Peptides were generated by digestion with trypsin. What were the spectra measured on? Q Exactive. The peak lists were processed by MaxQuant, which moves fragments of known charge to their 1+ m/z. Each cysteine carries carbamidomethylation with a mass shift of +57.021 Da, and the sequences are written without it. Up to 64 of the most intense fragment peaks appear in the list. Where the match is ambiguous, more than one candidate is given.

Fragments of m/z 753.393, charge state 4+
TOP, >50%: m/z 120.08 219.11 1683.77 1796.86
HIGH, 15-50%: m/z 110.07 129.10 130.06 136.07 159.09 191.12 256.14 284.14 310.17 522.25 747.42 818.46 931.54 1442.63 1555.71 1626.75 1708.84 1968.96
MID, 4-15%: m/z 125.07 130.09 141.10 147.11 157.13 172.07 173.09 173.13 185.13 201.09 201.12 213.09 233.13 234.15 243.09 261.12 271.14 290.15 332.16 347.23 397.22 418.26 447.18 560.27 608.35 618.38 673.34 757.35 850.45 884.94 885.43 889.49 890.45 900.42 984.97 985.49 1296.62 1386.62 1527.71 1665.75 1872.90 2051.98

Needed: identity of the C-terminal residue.
The residue is lysine (K).

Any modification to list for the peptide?
Nope.

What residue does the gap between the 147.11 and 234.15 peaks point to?
The peaks are 87.04 apart, matching serine (S) with residue mass 87.03.

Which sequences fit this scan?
{"NGVAHDGYIASYHGLAGIPWIAETVALSK": "very high"}

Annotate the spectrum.
147.11  y1 +K
234.15  y2 +S
347.23  y3 +L
418.26  y4 +A
618.38  y6 +TV
747.42  y7 +E
818.46  y8 +A
931.54  y9 +I
890.45  y25(3+)
172.07  b2 +NG
271.14  b3 +V
1442.63  b14
1555.71  b15 +L
1626.75  b16 +A
1683.77  b17 +G
1796.86  b18 +I
129.10  y1-H2O
130.09  y1-NH3
201.12  y4-NH3(2+)
1665.75  b17-H2O
157.13  internal IA-CO
173.09  internal AE-CO
185.13  internal IA
201.09  internal AE
256.14  internal PW-CO
284.14  internal PW
397.22  internal IPW
110.07  immonium H
136.07  immonium Y
159.09  immonium W

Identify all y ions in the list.
y1, y2, y3, y4, y6, y7, y8, y9 and y25.

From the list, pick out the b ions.
b2, b3, b14, b15, b16, b17 and b18.

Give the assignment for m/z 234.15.
That peak, m/z 234.15, is y2: the last 2 residues (SK), charge 1+.